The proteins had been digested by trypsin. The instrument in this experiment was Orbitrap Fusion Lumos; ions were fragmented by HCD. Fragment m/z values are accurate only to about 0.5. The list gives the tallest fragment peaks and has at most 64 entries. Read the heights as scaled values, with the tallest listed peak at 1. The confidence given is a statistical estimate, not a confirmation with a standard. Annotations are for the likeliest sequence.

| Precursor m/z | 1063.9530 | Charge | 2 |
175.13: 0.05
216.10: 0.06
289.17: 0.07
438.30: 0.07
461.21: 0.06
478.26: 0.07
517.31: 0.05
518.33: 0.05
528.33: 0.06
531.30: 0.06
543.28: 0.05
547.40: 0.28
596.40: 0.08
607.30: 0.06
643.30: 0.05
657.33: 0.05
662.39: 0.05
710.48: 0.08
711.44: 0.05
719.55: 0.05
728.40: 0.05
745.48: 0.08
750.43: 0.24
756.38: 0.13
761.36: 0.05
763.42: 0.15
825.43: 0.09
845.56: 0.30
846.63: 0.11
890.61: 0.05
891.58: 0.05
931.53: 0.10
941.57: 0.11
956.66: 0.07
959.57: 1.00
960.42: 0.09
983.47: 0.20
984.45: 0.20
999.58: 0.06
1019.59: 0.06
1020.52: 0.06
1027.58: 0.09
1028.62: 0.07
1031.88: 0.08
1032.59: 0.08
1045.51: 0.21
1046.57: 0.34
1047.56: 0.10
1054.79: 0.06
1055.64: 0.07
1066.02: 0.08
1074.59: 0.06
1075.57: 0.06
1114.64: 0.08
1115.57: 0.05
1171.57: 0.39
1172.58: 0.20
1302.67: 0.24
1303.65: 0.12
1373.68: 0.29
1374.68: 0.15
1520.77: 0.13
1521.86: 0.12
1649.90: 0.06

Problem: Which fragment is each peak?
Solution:
438.30	y3 +YKK
596.40	y5 +SA
710.48	y6 +N
1027.58	y9 +STE
1114.64	y10 +S
1171.57	y11 +G
1302.67	y12 +M
1373.68	y13 +A
1520.77	y14 +F
1649.90	y15 +E
956.66	y17²⁺ +M[+15.9949]D
216.10	b2 +TN
478.26	b4 +M[+15.9949]D
607.30	b5 +E
461.21	b4-NH3
825.43	b7 or y15²⁺
711.44	y6 13C
1028.62	y9 13C
1115.57	y10 13C
1172.58	y11 13C
1303.65	y12 13C
1374.68	y13 13C
1521.86	y14 13C

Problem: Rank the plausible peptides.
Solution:
1. TNM[+15.9949]DEFAMGSSTENSAYKK 0.99

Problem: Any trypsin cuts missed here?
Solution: 1 missed: after K18.

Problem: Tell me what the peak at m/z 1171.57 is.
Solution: m/z 1171.57 = y11; the last 11 residues (GSSTENSAYKK), charge 1+.